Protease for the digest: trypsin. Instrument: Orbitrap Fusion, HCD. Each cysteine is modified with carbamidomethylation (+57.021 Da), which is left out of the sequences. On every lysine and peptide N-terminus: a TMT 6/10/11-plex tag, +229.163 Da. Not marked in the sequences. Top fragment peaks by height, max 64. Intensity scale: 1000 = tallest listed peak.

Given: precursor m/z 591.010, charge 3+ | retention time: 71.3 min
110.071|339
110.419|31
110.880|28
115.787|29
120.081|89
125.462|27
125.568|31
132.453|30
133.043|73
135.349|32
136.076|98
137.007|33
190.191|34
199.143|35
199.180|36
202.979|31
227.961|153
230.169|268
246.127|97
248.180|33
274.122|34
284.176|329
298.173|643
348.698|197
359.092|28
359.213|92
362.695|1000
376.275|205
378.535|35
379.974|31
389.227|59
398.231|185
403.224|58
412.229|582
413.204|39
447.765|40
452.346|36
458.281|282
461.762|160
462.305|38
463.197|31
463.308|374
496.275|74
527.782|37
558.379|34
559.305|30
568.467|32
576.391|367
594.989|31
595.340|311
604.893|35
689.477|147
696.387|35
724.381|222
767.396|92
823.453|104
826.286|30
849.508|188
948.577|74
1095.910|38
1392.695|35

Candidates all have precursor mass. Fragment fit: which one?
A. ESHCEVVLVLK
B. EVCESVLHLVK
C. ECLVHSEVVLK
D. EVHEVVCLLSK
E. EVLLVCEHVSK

Select D (EVHEVVCLLSK). Matched b and y fragment ions: 2 for A, 3 for B, 2 for C, 15 for D and 4 for E.

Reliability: secure, 99%
Annotated peaks:
imm. H: 110.07
imm. C(cam): 133.04
int(VV): 199.14
intact tag: 230.17
int(CL-CO): 246.13
int(CL): 274.12
b3(2+): 298.17
b1: 359.21
b4(2+): 362.70
y1: 376.28
b5-H2O(2+): 403.22
b5(2+): 412.23
b2: 458.28
b6(2+): 461.76
y2: 463.31
y3-H2O: 558.38
y3: 576.39
b3: 595.34
y4: 689.48
a4: 696.39
b4: 724.38
b5: 823.45
y5: 849.51
y6: 948.58